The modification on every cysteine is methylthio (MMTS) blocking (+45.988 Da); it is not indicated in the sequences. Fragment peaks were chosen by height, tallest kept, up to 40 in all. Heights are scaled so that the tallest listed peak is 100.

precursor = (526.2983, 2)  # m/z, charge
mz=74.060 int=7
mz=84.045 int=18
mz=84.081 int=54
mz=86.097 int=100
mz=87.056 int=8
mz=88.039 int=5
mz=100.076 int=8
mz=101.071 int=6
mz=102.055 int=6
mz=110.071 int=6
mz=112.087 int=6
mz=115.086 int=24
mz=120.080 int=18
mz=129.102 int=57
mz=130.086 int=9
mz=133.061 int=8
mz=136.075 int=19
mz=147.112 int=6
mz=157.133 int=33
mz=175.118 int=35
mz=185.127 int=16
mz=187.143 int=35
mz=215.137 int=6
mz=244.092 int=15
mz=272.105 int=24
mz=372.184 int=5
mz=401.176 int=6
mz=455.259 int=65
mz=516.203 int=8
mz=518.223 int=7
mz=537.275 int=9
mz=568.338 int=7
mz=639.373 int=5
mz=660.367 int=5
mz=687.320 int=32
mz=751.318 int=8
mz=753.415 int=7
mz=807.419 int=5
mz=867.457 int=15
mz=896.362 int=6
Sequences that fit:
- ALNNAIPGGPK, 0.99
Modified residues: none; Theoretical neutral mass: 1050.5822 Da; Mass error: -0.1 ppm; Intensity explained: 53%; Source protein: Pre-mRNA-splicing factor 8 (PRP8, P33334); Residues: 341-351; Neutral mass: 1050.582 Da
Annotation: 84.081 immonium K-NH3; 86.097 immonium L/I; 87.056 immonium N; 129.102 y_1-H2O; 130.086 y_1-NH3; 147.112 y_1; 157.133 a_2; 185.127 b_2; 455.259 y_5; 568.338 y_6; 639.373 y_7; 753.415 y_8; 867.457 y_9

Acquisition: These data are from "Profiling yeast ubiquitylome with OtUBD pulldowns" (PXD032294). Sample organism: Saccharomyces cerevisiae. The sample: material: whole cell lysate, affinity pulldown eluate; medium: YPD; time: mid-exponential phase. The digestion used trypsin. Instrument of acquisition: Q Exactive.